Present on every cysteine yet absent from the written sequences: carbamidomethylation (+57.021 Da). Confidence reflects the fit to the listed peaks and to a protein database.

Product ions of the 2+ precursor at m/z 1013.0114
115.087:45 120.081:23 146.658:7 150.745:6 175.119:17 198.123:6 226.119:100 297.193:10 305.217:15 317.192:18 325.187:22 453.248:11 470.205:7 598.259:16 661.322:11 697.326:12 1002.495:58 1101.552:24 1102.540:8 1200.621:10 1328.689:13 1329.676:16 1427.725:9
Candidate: [Gln->pyro-Glu]-QNFPQVQVVGGNIATGDAAR, probability 90%
Modified residues: cyclisation to pyroglutamate on the N-terminus; Chemical formula: C87H137N27O29; Monoisotopic mass: 2024.0076 Da; Error: +0.3 ppm; Protein: Inosine-5'-monophosphate dehydrogenase (guaB, Q0KA41); Observed mass: 2024.008 Da
Marked peaks: 120.081 -> imm. F, 175.119 -> y_1, 198.123 -> PQ-28 internal, 226.119 -> PQ internal, 317.192 -> y_3, 325.187 -> PQV internal, 470.205 -> b_4, 598.259 -> b_5, 661.322 -> y_7, 697.326 -> b_6, 1002.495 -> y_11, 1101.552 -> y_12, 1200.621 -> y_13, 1328.689 -> y_14

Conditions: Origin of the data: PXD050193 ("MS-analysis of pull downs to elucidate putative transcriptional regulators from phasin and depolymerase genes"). Origin (species): Cupriavidus necator H16. Conditions of this sample: strain: Re2058/pCB113 (derived from H16); material: promoter pull-down eluate from crude protein extract; medium: mineral salts medium with canola oil and urea; treatment: promoter DNA pull-down. Proteins were cut into peptides with trypsin. Data acquired on Q Exactive HF. The peak lists were processed by MaxQuant, which moves fragments of known charge to their 1+ m/z.